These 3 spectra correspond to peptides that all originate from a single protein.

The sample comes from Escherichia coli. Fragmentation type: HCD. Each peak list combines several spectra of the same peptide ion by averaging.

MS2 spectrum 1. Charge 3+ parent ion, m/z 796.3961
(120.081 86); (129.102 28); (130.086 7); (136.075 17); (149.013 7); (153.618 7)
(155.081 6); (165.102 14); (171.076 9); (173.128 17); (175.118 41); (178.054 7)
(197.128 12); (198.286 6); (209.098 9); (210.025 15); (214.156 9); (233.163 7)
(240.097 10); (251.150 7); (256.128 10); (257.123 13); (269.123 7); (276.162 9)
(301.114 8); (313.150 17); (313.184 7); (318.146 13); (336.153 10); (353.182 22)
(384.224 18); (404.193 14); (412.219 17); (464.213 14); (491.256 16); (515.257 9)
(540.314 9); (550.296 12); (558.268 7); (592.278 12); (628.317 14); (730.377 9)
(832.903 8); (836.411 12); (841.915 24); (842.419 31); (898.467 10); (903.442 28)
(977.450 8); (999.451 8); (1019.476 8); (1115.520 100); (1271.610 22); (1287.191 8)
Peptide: STFQQLPGTGVK[Formyl]PDQFHSQTR (high, 90%) / STFQQLPGT[Formyl]GVKPDQFHSQTR (very low, 5%)
Too few site-determining ions to place the modification firmly.
Explained peaks for the leading candidate: y1 (175.118), y4 (491.256), y5 (628.317), y7 (903.442), y9 (1115.520), y9 2+ (558.268), y10 (1271.610), y15 2+ (841.915), b3 (336.153), b4 (464.213), b5 (592.278), y15-H2O 2+ (832.903), b2-H2O (171.076), b3-H2O (318.146), int. PG (155.081), int. PGT (256.128), int. QQ (257.123), int. PGTG (313.150), int. GVK[Formyl] (313.184), int. FQQ (404.193), int. PGTGV (412.219), immonium F (120.081), y15 2+ iso1 (842.419)

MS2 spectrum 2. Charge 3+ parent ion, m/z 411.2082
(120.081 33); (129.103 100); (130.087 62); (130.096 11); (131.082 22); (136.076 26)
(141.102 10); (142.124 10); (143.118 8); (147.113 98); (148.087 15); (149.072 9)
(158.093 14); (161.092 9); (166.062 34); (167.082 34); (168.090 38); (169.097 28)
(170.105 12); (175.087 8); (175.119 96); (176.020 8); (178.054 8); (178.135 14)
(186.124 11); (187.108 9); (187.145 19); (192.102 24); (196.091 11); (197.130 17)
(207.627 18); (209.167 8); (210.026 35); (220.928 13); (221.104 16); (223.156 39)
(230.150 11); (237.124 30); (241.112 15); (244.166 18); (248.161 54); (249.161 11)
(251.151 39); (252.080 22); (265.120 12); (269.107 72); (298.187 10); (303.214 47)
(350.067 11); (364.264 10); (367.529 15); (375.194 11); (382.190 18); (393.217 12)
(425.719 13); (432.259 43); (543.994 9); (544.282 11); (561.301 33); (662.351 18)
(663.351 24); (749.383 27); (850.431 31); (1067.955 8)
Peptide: MHITSTEEKR (very high, 99%)
Explained peaks: y1 (175.119), y2 (303.214), y3 (432.259), y4 (561.301), y5 (662.351), y6 (749.383), y6 2+ (375.194), y7 (850.431), y7 2+ (425.719), y9 3+ (367.529), b2 (269.107), b3 (382.190), y1-NH3 (158.093), y3-H2O 2+ (207.627), a2 (241.112)

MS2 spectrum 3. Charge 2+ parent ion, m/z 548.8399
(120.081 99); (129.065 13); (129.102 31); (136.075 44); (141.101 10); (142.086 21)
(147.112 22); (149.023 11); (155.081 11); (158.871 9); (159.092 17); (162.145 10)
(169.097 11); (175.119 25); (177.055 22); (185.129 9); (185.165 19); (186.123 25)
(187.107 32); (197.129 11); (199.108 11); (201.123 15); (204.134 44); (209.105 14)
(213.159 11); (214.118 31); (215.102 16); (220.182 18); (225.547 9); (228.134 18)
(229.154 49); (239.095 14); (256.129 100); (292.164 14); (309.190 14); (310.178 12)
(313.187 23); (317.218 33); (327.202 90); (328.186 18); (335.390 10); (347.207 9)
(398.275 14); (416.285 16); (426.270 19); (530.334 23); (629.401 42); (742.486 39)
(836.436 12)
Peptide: [Formyl]-LNVLVNVLGK (very high, 99%)
Explained peaks: y1 (147.112), y2 (204.134), y3 (317.218), y4 (416.285), y5 (530.334), y6 (629.401), y7 (742.486), b1 (142.086), b2 (256.129), y1-H2O (129.102), y2-H2O (186.123), y2-NH3 (187.107), y4-H2O (398.275), a2 (228.134), a3 (327.202), int. VL-CO (185.165), int. VL (213.159), int. NV (214.118), int. VNV (313.187), int. NVLV (426.270)

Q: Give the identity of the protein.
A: 2-oxoglutarate dehydrogenase E1 component (sucA, P0AFG3).

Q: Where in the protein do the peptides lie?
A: STFQQLPGTGVKPDQFHSQTR (43-63), MHITSTEEKR (173-182), LNVLVNVLGK (264-273).

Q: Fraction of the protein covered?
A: 41 of 933 residues; coverage 4%.